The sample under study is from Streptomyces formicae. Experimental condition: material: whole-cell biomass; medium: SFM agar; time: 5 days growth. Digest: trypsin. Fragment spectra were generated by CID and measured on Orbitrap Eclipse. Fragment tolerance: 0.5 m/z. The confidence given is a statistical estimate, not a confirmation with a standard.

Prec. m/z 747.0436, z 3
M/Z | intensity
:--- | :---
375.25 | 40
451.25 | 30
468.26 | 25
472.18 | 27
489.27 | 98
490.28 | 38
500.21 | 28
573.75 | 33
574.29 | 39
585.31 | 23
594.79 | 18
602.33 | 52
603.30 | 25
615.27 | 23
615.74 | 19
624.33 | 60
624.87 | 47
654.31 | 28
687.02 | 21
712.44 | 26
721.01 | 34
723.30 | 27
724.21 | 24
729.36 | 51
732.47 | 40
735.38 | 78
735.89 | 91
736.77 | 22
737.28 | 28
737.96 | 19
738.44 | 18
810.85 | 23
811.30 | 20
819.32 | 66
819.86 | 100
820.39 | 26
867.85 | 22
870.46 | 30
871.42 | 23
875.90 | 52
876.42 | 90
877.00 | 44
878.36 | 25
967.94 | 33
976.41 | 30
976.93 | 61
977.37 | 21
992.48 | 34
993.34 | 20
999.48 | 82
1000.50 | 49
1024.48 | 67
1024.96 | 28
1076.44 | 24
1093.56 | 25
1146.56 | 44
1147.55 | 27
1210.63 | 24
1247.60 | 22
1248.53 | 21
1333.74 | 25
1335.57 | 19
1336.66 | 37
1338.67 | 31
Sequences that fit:
  [TMTpro]-YVSSEEFTNEFINSIR 99%
Mods: a TMTpro tag on the N-terminus; Monoisotopic mass: 2238.1129 Da; Explained intensity: 46%; Backbone bonds with an ion: 11 of 15; Stretches of unproven order: V2-S3, S4-E5, E10-F11, I15-R16
Ion assignments: {"y3": 375.25, "b1": 468.26, "y4-NH3": 472.18, "y4": 489.27, "y4 13C": 490.28, "y5-NH3": 585.31, "y5": 602.33, "y5 13C": 603.30, "b8-H2O(2+)": 615.27, "b8(2+)": 624.33, "b3": 654.31, "b4-H2O": 723.30, "b11(2+)": 819.86, "b5": 870.46, "b12(2+)": 876.42, "y7": 878.36, "b14(2+)": 976.93, "y8": 992.48, "y8 13C": 993.34, "b6": 999.48, "b6 13C": 1000.50, "y9": 1093.56, "b7": 1146.56, "b7 13C": 1147.55, "b8": 1247.60, "b8 13C": 1248.53}